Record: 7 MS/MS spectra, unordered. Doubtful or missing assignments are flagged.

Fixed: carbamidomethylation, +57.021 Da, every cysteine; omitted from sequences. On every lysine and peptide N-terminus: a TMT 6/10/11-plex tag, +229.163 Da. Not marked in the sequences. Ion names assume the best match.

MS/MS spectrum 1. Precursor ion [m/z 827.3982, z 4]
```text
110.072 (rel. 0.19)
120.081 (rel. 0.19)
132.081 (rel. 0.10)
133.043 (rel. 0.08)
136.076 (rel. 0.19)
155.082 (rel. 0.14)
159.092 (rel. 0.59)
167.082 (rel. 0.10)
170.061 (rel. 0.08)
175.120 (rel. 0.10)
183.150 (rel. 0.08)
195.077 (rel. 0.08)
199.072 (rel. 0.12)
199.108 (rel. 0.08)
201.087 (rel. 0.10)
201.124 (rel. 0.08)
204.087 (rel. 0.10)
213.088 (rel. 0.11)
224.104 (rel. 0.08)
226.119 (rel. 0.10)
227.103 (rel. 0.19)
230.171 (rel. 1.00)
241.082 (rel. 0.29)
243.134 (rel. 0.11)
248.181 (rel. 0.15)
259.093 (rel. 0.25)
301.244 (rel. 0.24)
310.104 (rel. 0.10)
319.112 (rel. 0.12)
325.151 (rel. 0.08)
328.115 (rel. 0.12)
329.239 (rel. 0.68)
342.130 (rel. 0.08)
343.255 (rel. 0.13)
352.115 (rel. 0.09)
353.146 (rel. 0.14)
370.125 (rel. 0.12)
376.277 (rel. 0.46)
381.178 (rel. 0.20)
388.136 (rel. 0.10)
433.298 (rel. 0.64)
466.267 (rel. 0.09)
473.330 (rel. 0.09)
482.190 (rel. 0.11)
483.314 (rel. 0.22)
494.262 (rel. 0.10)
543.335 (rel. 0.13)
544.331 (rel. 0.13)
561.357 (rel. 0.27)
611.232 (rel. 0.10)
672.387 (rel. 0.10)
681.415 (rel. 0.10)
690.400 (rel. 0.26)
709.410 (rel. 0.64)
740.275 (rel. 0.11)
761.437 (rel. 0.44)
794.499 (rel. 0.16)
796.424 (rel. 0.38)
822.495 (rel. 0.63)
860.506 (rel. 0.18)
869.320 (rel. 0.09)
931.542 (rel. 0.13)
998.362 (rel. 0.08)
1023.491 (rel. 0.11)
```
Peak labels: none
Putative IDs: none found

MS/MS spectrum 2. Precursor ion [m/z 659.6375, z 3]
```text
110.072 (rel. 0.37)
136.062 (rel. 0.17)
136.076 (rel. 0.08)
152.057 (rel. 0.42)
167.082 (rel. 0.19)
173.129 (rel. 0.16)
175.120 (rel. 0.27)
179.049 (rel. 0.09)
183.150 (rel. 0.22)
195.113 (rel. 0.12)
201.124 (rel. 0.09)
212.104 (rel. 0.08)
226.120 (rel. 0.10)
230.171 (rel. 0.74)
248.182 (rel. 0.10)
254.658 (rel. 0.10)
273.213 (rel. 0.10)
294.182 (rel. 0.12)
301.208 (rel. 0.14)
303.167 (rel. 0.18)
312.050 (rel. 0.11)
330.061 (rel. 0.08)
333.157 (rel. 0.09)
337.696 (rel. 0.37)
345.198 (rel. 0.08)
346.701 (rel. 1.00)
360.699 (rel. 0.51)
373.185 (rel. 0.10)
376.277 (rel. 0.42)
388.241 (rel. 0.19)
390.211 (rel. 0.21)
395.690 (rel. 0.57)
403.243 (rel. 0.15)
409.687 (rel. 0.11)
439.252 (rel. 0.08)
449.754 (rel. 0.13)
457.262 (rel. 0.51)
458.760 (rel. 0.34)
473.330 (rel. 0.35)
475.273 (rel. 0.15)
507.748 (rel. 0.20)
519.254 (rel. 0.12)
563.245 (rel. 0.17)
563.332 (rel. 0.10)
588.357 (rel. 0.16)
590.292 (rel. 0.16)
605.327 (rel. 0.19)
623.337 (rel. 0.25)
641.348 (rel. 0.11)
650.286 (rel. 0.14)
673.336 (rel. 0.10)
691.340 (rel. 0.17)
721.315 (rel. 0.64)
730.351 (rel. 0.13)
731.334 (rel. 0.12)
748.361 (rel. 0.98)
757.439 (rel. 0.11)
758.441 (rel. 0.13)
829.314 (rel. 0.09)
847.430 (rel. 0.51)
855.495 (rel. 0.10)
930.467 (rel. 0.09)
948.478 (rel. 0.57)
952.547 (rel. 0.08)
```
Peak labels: {"175.120": "y1", "230.171": "tag ion", "273.213": "a1", "301.208": "b1", "373.185": "y3-17", "388.241": "b2", "390.211": "y3", "457.262": "b3-98", "519.254": "y4", "590.292": "y5", "691.340": "y6", "721.315": "b5-98", "730.351": "y7-18", "731.334": "y7-17", "748.361": "y7", "847.430": "y8", "930.467": "y9-18", "948.478": "y9"}
Putative IDs:
1. ASS[Phospho]PS[Phospho]PLTVGTAESQR (prob. 98%)
Molecular formula: C73[13C]4H132N21[15N]O34P2 | Backbone bonds with an ion: 10 of 15 | Taxon: Mus musculus

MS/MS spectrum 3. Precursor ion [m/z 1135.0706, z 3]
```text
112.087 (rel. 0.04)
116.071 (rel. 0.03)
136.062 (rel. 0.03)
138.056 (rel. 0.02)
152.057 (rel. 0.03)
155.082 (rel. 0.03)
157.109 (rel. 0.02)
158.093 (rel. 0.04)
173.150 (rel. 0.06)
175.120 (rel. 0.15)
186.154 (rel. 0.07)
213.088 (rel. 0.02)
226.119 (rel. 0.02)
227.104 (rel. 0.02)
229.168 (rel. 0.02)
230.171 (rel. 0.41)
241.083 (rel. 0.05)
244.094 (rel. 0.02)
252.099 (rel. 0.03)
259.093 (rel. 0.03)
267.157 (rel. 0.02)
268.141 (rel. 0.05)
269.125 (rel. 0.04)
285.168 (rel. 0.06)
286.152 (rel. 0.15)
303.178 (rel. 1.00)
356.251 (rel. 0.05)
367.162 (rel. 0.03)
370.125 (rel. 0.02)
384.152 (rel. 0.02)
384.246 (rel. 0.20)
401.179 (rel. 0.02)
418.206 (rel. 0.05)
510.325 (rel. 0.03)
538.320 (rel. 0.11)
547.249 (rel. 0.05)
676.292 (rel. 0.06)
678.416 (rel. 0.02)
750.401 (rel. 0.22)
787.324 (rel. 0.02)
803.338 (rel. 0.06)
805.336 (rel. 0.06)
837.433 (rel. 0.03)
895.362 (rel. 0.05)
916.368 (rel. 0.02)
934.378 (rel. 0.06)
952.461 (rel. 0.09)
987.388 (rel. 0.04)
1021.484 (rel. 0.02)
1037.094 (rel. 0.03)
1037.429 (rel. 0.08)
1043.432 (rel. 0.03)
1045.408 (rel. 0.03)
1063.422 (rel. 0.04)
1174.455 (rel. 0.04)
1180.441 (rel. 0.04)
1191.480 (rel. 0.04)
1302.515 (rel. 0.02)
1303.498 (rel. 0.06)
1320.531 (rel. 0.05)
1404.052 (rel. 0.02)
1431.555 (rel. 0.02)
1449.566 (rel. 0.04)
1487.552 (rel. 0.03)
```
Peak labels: {"112.087": "immonium R-17", "155.082": "int. GP", "157.109": "y1-18", "158.093": "y1-17", "175.120": "y1", "213.088": "int. PD", "230.171": "tag ion", "241.083": "int. EE-18", "244.094": "int. DQ", "259.093": "int. EE", "285.168": "y2-18", "286.152": "y2-17", "303.178": "y2", "356.251": "a2", "367.162": "int. PGPD", "384.246": "b2", "401.179": "y3-17", "418.206": "y3", "510.325": "a4", "538.320": "b4", "547.249": "y4", "676.292": "y5", "750.401": "b6", "787.324": "y6-18", "803.338": "y12^2", "805.336": "y6", "837.433": "b7", "895.362": "y14-98^2", "916.368": "y7-18", "934.378": "y7", "952.461": "b8", "1021.484": "b9-98", "1045.408": "y8-18", "1063.422": "y8", "1174.455": "y9-17", "1191.480": "y9", "1302.515": "y10-18", "1303.498": "b11-98", "1320.531": "y10", "1431.555": "y11-18", "1449.566": "y11"}
Putative IDs:
1. PGPGPDSDS[Phospho]DS[Phospho]DS[Phospho]DREEQEEEEEDQR (prob. 98%)
Molecular formula: C120[13C]4H191N35[15N]O70P3 | Backbone bonds with an ion: 17 of 25 | Taxon: Mus musculus

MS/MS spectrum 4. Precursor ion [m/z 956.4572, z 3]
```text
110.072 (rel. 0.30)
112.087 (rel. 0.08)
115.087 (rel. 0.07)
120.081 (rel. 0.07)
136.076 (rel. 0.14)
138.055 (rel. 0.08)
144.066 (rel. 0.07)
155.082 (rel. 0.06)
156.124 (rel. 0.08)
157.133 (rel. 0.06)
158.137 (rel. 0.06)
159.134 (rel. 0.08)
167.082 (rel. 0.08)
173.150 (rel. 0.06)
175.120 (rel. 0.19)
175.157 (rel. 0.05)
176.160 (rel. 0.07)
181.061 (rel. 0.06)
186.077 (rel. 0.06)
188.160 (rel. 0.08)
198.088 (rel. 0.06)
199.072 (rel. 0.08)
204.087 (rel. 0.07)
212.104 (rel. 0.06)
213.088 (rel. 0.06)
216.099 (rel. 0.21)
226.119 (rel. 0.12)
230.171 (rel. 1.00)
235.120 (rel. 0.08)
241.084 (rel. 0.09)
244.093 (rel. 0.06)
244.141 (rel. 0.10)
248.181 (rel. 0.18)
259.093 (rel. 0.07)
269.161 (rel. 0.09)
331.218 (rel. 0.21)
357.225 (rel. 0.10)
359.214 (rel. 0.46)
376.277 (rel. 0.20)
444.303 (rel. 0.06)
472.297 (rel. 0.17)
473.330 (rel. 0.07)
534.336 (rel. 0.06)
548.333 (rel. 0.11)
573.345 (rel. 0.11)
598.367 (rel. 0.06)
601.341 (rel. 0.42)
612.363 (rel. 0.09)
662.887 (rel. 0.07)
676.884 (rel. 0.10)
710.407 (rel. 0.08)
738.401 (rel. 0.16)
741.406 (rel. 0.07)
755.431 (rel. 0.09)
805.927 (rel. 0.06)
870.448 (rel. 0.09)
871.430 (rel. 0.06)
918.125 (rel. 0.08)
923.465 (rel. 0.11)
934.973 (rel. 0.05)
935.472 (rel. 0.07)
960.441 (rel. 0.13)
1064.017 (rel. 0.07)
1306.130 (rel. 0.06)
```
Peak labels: {"110.072": "immonium H", "112.087": "immonium R-17", "175.120": "y1", "230.171": "tag ion", "244.141": "y2-98", "331.218": "a1", "357.225": "y3-98", "359.214": "b1", "444.303": "a2", "472.297": "b2", "548.333": "b5^2", "573.345": "a3", "601.341": "b3", "612.363": "b6^2", "676.884": "b7^2", "710.407": "a4", "738.401": "b4", "741.406": "b8^2", "805.927": "b9^2", "870.448": "b10^2", "923.465": "prec-98^3", "934.973": "b11^2", "935.472": "b11^2 M+1", "1064.017": "b13^2"}
Putative IDs:
1. ELEHKQEEEEEEEERLS[Phospho]R selected as M+1 (prob. 99%)
Molecular formula: C110[13C]8H191N30[15N]2O48P | Backbone bonds with an ion: 13 of 17 | Taxon: Mus musculus

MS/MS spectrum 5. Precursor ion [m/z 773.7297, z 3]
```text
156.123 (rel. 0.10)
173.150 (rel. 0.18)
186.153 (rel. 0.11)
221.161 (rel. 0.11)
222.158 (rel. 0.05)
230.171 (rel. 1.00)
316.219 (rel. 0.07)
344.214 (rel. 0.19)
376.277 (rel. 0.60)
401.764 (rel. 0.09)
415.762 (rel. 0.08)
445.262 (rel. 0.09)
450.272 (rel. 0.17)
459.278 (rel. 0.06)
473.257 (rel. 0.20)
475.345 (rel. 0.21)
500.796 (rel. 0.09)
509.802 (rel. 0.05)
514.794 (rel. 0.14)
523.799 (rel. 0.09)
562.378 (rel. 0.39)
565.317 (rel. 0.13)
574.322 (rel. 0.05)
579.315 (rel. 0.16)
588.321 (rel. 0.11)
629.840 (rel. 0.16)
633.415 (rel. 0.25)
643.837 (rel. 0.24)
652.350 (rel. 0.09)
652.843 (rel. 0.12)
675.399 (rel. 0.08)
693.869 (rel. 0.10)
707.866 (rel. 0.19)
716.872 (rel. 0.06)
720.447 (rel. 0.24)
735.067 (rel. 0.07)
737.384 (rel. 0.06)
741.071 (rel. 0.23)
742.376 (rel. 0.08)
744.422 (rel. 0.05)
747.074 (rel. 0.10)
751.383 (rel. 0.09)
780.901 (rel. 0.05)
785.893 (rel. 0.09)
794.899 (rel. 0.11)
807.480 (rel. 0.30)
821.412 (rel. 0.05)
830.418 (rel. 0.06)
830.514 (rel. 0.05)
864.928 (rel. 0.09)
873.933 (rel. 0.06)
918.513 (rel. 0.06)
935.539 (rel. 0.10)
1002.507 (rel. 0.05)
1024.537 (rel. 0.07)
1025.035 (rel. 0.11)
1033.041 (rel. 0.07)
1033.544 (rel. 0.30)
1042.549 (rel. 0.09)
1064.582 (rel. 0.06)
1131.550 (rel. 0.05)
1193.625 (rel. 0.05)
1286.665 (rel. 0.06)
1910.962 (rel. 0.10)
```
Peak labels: {"230.171": "tag ion", "316.219": "a1", "344.214": "b1", "376.277": "y1", "415.762": "b3^2", "445.262": "a2", "450.272": "b4-98^2", "473.257": "b2", "475.345": "y2", "514.794": "b5-98^2", "562.378": "y3", "579.315": "b6-98^2", "633.415": "y4", "643.837": "b7-98^2", "707.866": "b8-98^2", "720.447": "y5", "741.071": "prec-98^3", "751.383": "b9-98^2", "794.899": "b10-98^2", "807.480": "y6", "830.418": "b11-98^2", "830.514": "b3", "873.933": "b12-98^2", "918.513": "y7-17", "935.539": "y7", "1064.582": "y8", "1193.625": "y9", "1286.665": "b7-98"}
Putative IDs:
1. NEKS[Phospho]EEEQSSASVK (prob. 99%)
Molecular formula: C85[13C]12H163N21[15N]3O38P | Backbone bonds with an ion: 12 of 13 | Taxon: Mus musculus

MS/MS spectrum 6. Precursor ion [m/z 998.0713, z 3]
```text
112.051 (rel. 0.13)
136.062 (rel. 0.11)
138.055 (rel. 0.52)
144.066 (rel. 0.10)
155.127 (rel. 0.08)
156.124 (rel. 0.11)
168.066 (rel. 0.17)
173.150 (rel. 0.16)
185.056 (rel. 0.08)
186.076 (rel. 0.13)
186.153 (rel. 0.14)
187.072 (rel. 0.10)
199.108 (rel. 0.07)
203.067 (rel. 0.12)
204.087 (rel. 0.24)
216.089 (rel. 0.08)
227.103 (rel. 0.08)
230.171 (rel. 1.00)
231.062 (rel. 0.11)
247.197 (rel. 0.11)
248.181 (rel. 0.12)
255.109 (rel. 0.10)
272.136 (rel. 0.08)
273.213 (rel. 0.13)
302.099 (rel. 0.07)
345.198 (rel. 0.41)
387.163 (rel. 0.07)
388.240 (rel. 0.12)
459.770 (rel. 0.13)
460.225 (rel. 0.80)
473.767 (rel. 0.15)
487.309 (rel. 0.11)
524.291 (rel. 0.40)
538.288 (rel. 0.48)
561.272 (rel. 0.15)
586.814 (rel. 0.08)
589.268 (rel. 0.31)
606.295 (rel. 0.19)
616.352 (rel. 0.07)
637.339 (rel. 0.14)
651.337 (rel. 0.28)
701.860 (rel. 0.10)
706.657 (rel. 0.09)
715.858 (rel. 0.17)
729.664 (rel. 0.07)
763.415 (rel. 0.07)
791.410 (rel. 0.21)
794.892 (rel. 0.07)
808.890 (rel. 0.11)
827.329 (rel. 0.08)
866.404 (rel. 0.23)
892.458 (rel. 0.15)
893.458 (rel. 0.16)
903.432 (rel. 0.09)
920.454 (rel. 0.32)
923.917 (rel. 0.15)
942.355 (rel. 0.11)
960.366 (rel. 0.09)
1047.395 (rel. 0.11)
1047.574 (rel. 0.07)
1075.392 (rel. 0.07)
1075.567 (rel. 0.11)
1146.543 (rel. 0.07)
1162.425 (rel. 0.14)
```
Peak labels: {"203.067": "y2-98", "230.171": "tag ion", "302.099": "int. GED", "345.198": "b1", "387.163": "int. DDR", "460.225": "b2", "473.767": "b4^2", "538.288": "b5^2", "561.272": "a3", "586.814": "b6^2", "589.268": "b3", "616.352": "int. EKE", "651.337": "b7^2", "715.858": "b8^2", "808.890": "b10^2", "866.404": "b11^2", "923.917": "b12^2", "1047.395": "y10-98", "1047.574": "a5", "1075.567": "b5", "1162.425": "y11-98"}
Putative IDs:
1. DDEKEPEEGEDDRDSANGEDDS[Phospho] selected as M+1 (prob. 90%)
Molecular formula: C108[13C]8H178N29[15N]2O59P | Backbone bonds with an ion: 11 of 21 | Taxon: Mus musculus

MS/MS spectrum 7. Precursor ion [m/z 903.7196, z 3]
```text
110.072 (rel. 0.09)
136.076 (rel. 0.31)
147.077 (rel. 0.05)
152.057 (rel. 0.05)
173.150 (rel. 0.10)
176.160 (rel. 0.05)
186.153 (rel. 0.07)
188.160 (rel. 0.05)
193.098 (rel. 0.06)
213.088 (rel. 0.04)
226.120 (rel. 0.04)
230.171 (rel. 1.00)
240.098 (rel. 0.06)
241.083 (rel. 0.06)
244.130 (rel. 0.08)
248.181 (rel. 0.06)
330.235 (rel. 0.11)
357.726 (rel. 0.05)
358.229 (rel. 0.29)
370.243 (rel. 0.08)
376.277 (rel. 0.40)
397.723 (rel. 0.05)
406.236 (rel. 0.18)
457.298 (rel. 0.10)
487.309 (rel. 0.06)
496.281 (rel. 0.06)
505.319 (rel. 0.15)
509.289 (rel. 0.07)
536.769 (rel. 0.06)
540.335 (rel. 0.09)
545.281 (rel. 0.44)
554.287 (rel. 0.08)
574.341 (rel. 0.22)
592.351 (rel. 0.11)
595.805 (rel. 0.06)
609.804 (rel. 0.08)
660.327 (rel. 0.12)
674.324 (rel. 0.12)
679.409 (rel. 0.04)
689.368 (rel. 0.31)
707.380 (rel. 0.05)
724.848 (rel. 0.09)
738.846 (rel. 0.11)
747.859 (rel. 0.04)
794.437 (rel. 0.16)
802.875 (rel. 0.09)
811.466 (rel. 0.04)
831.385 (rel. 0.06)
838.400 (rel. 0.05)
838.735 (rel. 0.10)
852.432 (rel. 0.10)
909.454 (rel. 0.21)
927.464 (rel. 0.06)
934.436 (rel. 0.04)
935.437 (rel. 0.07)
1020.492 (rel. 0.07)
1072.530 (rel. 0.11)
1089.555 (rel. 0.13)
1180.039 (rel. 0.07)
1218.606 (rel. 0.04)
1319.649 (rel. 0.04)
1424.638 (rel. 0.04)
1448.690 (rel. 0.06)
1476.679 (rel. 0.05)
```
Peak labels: {"136.076": "immonium Y", "230.171": "tag ion", "330.235": "a1", "358.229": "b1", "376.277": "y1", "397.723": "b4^2", "406.236": "b5-98^2", "457.298": "b2", "487.309": "y2-18", "505.319": "y2", "536.769": "b6^2", "540.335": "b3-98", "545.281": "b7-98^2", "574.341": "y3-98", "609.804": "b8-98^2", "674.324": "b9-98^2", "689.368": "y4-98", "738.846": "b10-98^2", "794.437": "b4", "802.875": "b11-98^2", "811.466": "b5-98", "831.385": "b12-98^2", "852.432": "y5-98", "909.454": "b5", "1072.530": "b6", "1089.555": "b7-98", "1218.606": "b8-98", "1424.638": "y10-98", "1476.679": "b10-98"}
Putative IDs:
1. QVT[Phospho]RDYDEEEQGYDS[Phospho]EK (prob. 90%)
2. QVT[Phospho]RDYDEEEQGY[Phospho]DSEK (prob. 10%)
Molecular formula: C102[13C]8H169N25[15N]2O48P2 | Backbone bonds with an ion: 7 of 16

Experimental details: The sample under study is from Mus musculus.